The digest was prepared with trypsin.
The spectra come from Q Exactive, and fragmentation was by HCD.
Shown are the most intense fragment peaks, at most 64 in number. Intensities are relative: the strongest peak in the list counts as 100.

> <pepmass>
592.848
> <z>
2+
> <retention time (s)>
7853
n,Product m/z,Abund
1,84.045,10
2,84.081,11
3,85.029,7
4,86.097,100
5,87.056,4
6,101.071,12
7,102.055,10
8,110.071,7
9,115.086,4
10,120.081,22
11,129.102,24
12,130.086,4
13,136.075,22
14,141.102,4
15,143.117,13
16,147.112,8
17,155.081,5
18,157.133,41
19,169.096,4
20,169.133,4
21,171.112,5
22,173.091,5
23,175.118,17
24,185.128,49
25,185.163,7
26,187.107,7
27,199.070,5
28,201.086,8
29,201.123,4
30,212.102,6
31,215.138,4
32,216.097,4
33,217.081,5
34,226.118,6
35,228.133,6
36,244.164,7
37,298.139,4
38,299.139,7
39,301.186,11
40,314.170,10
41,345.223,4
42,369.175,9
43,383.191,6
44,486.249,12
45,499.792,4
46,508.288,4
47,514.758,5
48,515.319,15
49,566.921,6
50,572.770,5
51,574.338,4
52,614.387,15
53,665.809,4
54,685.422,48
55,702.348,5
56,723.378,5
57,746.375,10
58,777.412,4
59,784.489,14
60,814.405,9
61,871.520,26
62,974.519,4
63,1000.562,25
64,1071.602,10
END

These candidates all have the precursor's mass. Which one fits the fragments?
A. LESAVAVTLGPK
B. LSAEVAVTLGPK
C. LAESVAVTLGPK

Best fit: C

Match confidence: firm
Interpreted peaks: 84.045 is E-H2O immonium, 84.081 is K-NH3 immonium, 86.097 is L/I immonium, 102.055 is E immonium, 129.102 is y1-H2O, 130.086 is y1-NH3, 143.117 is internal VA-CO, 147.112 is y1, 155.081 is internal GP, 157.133 is a2, 169.096 is internal SV-H2O, 171.112 is internal VA, 173.091 is internal AE-CO, 185.128 is b2, 187.107 is internal SV, 199.070 is internal ES-H2O, 201.086 is internal AE, 201.123 is internal VT, 215.138 is internal TL, 217.081 is internal ES, 244.164 is y2, 301.186 is y3, 314.170 is b3, 383.191 is b4-H2O, 515.319 is y5, 614.387 is y6, 685.422 is y7, 784.489 is y8, 871.520 is y9, 1000.562 is y10, 1071.602 is y11